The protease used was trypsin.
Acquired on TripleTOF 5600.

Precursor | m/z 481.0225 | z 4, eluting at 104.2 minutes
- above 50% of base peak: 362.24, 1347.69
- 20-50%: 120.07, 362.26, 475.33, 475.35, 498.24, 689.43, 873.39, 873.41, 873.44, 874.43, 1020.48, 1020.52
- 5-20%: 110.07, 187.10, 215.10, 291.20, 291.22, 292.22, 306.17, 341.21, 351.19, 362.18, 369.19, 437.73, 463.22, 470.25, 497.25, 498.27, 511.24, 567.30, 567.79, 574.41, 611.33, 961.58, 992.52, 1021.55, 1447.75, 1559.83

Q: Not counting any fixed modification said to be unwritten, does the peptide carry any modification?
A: Reportable modification: yes; an iTRAQ 4-plex tag on the N-terminus and an iTRAQ 4-plex tag on K14.

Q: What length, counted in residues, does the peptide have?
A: 14 residues long.

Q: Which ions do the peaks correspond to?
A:
  215.10 internal VD
  291.22 y1
  306.17 b4(2+)
  341.21 a2
  351.19 b2-H2O
  362.26 y2
  470.25 a3
  475.33 y3
  498.24 b3
  567.30 b8(2+)
  574.41 y4
  611.33 b4
  689.43 y5
  873.41 b6
  1020.48 b7
  1347.69 b10
  1559.83 b12

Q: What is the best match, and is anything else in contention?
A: (itraq4)-SHELFDFIVDVLAK(itraq4)
Reliability: 99%

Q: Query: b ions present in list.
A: b3, b4, b6, b7, b8, b10 and b12.

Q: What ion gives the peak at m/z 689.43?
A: You are looking at y5 at m/z 689.43, which corresponds to the last 5 residues (DVLAK), charge 1+.

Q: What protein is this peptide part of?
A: Hexokinase-2 (HXK2, P93834), residues 140 to 153 (shared; other genes: 2).